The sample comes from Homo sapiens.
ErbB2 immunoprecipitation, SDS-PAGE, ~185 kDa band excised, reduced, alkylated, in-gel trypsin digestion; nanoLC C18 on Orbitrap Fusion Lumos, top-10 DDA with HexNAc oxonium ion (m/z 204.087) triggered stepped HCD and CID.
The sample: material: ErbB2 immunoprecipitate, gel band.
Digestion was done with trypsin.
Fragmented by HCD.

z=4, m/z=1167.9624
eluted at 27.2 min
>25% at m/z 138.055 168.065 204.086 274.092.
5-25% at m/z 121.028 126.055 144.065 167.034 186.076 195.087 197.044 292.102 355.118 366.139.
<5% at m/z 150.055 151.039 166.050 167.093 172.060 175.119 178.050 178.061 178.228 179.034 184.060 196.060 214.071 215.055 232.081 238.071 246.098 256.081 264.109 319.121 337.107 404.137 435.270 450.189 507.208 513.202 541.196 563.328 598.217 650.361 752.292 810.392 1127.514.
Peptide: unidentified
Precursor neutral mass: 4667.820 Da